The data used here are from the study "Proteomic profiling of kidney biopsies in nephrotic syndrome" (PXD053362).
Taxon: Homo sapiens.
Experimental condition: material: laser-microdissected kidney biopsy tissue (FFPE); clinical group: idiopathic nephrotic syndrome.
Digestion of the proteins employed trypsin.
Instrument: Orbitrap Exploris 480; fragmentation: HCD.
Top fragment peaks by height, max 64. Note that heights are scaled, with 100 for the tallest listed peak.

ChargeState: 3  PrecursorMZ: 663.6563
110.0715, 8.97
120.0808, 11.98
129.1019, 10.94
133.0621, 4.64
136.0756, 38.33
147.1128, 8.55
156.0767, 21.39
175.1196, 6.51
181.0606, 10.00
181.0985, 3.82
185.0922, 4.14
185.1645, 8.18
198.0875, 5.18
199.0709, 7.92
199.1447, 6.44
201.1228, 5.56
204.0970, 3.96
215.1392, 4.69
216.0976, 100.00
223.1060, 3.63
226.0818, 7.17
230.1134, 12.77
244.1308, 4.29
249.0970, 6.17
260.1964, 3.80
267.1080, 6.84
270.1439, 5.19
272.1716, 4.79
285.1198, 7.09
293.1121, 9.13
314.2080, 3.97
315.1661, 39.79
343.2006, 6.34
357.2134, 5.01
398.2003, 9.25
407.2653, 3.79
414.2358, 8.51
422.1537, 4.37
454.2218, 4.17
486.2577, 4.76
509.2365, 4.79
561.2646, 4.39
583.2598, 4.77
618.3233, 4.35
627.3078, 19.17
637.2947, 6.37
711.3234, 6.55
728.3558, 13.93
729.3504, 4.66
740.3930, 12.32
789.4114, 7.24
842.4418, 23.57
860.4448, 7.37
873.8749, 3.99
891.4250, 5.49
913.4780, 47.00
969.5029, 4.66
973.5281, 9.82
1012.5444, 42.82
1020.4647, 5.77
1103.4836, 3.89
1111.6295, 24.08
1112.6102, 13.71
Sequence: KDIENQYETQITQIEH
Estimated confidence: 0.99
Calculated monoisotopic mass: 1987.9487 Da; Precursor mass error: -0.8 ppm; Matched intensity: 27%; Measured neutral mass: 1987.947 Da
Fragment assignments: [(136.0756, "imm(Y)"), (156.0767, "y1"), (627.3078, "y5"), (728.3558, "b6"), (740.3930, "y6"), (398.2003, "y3"), (110.0715, "imm(H)"), (285.1198, "y2"), (267.1080, "y2-H2O"), (711.3234, "b6-NH3"), (343.2006, "TQI internal"), (1020.4647, "b8"), (891.4250, "b7"), (357.2134, "b3"), (509.2365, "y4-NH3"), (486.2577, "b4"), (969.5029, "y8"), (561.2646, "b9 2+"), (244.1308, "b2")]